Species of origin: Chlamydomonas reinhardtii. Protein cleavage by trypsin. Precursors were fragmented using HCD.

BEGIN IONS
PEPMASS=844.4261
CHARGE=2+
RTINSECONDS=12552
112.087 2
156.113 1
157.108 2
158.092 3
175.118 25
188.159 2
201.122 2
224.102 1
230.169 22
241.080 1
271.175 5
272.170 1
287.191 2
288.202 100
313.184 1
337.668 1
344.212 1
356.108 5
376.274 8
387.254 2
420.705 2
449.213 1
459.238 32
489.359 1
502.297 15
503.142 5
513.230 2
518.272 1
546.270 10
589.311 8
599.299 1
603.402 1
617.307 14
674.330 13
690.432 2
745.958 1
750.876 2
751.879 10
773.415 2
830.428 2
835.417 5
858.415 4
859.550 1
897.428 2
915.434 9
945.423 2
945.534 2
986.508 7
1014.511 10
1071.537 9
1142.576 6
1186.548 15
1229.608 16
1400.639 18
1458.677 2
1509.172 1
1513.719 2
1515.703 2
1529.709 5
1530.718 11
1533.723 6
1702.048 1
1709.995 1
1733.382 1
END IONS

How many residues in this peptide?
Number of residues: 16.

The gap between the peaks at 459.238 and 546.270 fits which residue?
They sit 87.032 apart, and that matches serine (S) (residue mass 87.032).

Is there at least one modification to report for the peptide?
The answer is yes: a TMT 6/10/11-plex tag on the N-terminus.

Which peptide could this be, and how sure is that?
(+229.16)-GGDSAGPSGVGDVDLR (99%)

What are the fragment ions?
288.202 -> y2 | 459.238 -> b3 | 175.118 -> y1 | 230.169 -> whole tag | 1400.639 -> b14 | 1229.608 -> y13 | 1186.548 -> b12 | 502.297 -> y4 | 617.307 -> b5 | 674.330 -> b6 | 546.270 -> b4 | 1014.511 -> b10 | 915.434 -> b9 | 589.311 -> a5 | 986.508 -> a10 | 1142.576 -> y12 | 271.175 -> y2-17 | 835.417 -> precursor-18^2+ | 858.415 -> b8 | 158.092 -> y1-17 | 830.428 -> y8 | 157.108 -> y1-18 | 897.428 -> b9-18 | 112.087 -> immonium R-17 | 287.191 -> b1 | 1513.719 -> b15 | 773.415 -> y7 | 513.230 -> int. PSGVGD | 344.212 -> b2 | 599.299 -> b5-18 | 518.272 -> a4